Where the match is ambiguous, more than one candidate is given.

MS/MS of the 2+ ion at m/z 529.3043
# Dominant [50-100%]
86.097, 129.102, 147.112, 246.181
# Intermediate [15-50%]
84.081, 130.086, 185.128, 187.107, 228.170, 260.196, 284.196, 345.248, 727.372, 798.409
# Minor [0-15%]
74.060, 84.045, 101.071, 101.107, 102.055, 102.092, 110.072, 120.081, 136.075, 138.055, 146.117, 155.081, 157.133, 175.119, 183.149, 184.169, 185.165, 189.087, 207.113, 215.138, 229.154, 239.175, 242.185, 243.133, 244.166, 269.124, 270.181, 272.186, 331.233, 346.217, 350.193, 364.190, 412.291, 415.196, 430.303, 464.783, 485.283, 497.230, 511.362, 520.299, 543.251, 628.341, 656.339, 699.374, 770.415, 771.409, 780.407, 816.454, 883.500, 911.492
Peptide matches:
#1 EREQLAALK (prob. 99%)
Formula: C45H80N14O15 | Precursor mass error: +1.2 ppm | Organism: Danio rerio | Precursor neutral mass: 1056.594 Da
Peak labels:
- 147.112: y1
- 260.196: y2
- 331.233: y3
- 464.783: y8^2
- 415.196: b3
- 543.251: b4
- 656.339: b5
- 727.372: b6
- 364.190: b6^2
- 798.409: b7
- 911.492: b8
- 129.102: y1-H2O
- 130.086: y1-NH3
- 242.185: y2-H2O
- 269.124: b2-NH3
- 102.055: a1
- 628.341: a5
- 699.374: a6
- 770.415: a7
- 883.500: a8
- 520.299: precursor-H2O^2
- 84.045: immonium E-H2O
- 84.081: immonium K-NH3
- 86.097: immonium L/I
- 101.071: immonium Q
- 101.107: immonium K

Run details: The sample was sourced from Danio rerio. Sample details: material: whole brain homogenate. Digestion of the proteins employed trypsin. Measurements were performed with Q Exactive as the instrument.